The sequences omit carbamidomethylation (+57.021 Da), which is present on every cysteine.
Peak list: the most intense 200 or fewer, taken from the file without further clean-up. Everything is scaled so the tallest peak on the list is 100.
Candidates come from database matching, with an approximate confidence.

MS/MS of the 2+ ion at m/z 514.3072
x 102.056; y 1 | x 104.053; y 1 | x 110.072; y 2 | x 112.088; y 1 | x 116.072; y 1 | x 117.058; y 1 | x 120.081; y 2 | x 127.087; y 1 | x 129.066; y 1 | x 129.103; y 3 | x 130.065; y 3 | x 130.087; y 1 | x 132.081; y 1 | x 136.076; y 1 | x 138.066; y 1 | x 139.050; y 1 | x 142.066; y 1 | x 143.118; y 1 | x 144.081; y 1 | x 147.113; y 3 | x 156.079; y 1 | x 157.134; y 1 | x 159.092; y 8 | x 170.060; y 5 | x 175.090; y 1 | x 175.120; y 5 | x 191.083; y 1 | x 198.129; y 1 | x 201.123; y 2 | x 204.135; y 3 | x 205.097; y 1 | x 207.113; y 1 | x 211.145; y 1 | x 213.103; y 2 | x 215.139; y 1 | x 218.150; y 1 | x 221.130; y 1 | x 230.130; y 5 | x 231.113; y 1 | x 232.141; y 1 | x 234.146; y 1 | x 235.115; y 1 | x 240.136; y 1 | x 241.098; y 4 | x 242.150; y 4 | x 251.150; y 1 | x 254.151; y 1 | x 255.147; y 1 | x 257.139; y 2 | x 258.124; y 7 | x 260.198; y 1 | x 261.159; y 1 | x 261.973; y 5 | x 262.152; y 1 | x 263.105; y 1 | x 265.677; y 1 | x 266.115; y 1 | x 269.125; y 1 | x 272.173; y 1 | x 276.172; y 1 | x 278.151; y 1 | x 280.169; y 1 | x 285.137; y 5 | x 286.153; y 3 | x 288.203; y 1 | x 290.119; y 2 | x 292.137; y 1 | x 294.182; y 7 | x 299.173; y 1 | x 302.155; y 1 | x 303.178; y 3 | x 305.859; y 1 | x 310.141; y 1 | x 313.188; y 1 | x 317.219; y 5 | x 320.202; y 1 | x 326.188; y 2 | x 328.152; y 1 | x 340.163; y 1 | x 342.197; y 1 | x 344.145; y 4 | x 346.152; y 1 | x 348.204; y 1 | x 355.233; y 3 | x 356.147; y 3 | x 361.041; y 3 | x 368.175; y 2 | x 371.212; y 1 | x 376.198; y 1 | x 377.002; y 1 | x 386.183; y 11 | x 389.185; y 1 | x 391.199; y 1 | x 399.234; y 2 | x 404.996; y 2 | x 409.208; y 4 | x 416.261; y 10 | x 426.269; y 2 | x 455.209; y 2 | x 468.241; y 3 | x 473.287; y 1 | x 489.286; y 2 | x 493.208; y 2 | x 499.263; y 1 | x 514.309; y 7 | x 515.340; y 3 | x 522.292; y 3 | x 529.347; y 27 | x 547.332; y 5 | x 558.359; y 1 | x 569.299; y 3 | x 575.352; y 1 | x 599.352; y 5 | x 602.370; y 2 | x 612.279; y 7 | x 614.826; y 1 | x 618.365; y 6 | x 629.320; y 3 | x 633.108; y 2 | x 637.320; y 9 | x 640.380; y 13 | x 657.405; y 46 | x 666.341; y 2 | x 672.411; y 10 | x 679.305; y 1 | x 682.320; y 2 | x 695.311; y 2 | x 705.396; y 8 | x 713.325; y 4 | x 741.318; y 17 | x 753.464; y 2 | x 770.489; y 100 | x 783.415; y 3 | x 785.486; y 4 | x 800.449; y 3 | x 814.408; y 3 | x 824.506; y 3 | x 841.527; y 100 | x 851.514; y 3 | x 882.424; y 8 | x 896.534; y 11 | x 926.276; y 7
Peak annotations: 112.09 [Imm-R-NH3], 159.09 [Imm-W], 175.12 [y1], 230.13 [a2], 242.15 [int(LQ)], 258.12 [b2], 286.15 [y2-NH3], 303.18 [y2], 313.19 [int(ALQ)], 355.23 [int(LQI)], 371.21 [b3], 399.23 [y3-NH3], 416.26 [y3], 426.27 [int(ALQI)], 499.26 [b4], 514.31 [p^2+], 529.35 [y4], 640.38 [y5-NH3], 657.41 [y5], 753.46 [y6-NH3], 770.49 [y6], 824.51 [y7-NH3], 841.53 [y7]
Proposed sequence: WALQIIQR
Match probability: 99%
Mods: none
Matched intensity: 57%
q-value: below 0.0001
Residues the ladder does not order: none

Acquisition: The study's record names Homo sapiens and Toxoplasma gondii RH. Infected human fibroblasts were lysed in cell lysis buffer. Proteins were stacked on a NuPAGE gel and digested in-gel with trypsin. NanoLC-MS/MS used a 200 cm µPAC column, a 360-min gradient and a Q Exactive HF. Experimental condition: strain: RH AP2XII-1 mAID / AP2XI-2 mAID; material: infected human foreskin fibroblast cells; genotype: AP2XII-1 and AP2XI-2 conditional double knockdown (auxin-inducible degron); treatment: indole-3-acetic acid (AP2 depletion); time: 48 h; medium: DMEM with 10% fetal bovine serum. The enzyme used for digestion was trypsin. Analysis was carried out on Q Exactive HF.